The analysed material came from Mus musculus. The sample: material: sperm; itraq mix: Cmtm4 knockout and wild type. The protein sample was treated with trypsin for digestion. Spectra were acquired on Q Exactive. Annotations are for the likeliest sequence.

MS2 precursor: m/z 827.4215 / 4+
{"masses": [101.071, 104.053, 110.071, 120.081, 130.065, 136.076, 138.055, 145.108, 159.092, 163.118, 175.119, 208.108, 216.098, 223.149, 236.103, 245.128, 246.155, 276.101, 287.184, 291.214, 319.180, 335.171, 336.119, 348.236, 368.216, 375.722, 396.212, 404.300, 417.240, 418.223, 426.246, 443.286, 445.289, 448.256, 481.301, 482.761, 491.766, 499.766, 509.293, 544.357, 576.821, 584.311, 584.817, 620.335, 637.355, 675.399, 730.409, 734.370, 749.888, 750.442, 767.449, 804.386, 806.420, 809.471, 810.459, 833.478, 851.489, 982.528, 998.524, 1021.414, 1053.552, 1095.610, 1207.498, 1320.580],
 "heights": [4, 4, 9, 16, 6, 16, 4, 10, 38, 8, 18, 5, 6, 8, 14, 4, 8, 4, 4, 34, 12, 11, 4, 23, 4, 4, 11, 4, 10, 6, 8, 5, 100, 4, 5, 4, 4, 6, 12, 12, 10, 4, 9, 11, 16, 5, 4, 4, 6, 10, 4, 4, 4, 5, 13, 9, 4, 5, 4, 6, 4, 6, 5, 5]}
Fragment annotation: 291.214 = y1; 348.236 = y2; 445.289 = y3; 223.149 = y3²⁺; 544.357 = y4; 675.399 = y5; 396.212 = b3; 509.293 = b4; 637.355 = b5; 319.180 = b5²⁺; 750.442 = b6; 375.722 = b6²⁺; 851.489 = b7; 426.246 = b7²⁺; 982.528 = b8; 491.766 = b8²⁺; 1095.610 = b9; 576.821 = b10²⁺; 749.888 = b13²⁺; 620.335 = b5-NH3; 833.478 = b7-H2O; 417.240 = b7-H2O²⁺; 482.761 = b8-H2O²⁺; 368.216 = a3; 481.301 = a4; 216.098 = SQ internal; 276.101 = M(+15.99)Q internal; 336.119 = YGD internal; 101.071 = imm(Q); 104.053 = imm(M); 110.071 = imm(H); 136.076 = imm(Y); 159.092 = imm(W); 145.108 = cleaved tag
Possible peptides: {"(+144.10)-GGHLQLTMLGAM(+15.99)QVSQYGDLANWMVPGK(+144.10)": 0.55, "(+144.10)-GGHLQLTM(+15.99)LGAMQVSQYGDLANWMVPGK(+144.10)": 0.45}
Precursor neutral mass: 3305.657 Da